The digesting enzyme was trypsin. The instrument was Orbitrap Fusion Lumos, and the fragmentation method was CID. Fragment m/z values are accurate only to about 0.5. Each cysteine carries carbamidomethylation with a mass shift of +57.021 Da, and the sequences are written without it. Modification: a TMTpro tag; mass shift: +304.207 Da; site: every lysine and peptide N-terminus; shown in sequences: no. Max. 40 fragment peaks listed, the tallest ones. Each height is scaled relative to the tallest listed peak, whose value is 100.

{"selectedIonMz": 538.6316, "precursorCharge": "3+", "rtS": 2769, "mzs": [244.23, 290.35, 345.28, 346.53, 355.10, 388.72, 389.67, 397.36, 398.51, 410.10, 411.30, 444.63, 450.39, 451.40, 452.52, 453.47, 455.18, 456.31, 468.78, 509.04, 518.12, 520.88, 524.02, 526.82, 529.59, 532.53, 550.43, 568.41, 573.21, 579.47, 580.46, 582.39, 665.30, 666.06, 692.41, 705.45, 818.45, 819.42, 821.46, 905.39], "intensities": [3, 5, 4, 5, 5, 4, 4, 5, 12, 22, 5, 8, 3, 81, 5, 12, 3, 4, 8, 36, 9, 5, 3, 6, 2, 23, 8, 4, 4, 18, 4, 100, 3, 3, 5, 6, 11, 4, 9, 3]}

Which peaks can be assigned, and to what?
451.40 → y1 +K
550.43 → y2 +V
397.36 → y4++ +DQ
518.12 → y6++ +LE
579.47 → b2 +CN
692.41 → b3 +L
821.46 → b4 +E
468.78 → b5++ +D
582.39 → b7++ +QV
452.52 → y1 M+1
580.46 → b2 M+1

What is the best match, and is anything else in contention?
1) CNLEDQVK [very strong, 99%]

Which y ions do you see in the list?
y1, y2, y4 and y6.

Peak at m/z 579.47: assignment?
That peak, m/z 579.47, is b2: the first 2 residues (CN), charge 1+.

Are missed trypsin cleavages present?
No missed sites.